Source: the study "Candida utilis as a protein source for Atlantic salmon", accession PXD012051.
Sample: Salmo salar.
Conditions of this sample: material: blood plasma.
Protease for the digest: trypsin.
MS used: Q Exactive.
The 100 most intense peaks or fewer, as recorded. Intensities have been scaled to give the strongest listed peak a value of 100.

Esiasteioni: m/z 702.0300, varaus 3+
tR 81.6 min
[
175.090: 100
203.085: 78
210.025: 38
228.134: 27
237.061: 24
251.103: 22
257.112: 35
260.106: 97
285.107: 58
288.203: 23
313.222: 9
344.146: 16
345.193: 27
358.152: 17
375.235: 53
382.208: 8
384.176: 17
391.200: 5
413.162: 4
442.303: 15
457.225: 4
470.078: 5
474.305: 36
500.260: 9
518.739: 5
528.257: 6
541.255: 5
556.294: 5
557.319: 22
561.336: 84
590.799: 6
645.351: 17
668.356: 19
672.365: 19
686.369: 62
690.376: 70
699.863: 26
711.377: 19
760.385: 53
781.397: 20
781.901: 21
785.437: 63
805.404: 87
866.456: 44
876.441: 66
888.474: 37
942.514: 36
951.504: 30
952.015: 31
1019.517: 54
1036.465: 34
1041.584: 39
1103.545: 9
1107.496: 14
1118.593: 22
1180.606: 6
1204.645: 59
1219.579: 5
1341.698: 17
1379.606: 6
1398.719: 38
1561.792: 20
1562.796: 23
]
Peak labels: 942.514 y8, 1041.584 y9, 1204.645 y10, 1341.698 y11, 1398.719 y12, 699.863 y12 2+, 1561.792 y13, 781.397 y13 2+, 866.456 y15 2+, 951.504 y17 2+, 203.085 b2, 260.106 b3, 175.090 a2, 228.134 internal GLG, 358.152 internal YGH, 391.200 internal GLYG, 556.294 internal HYVR, 781.901 y13 2+ iso1, 1562.796 y13 iso1
Best match: MAGLGLYGHYVRPHVGTYL
Assignment confidence: 99%
Monoisotopic mass: 2103.0724 Da
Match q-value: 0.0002
Cleavage: one end was not made by the enzyme
Residues the ladder does not order: M1-A2, G5-L6, R12-L19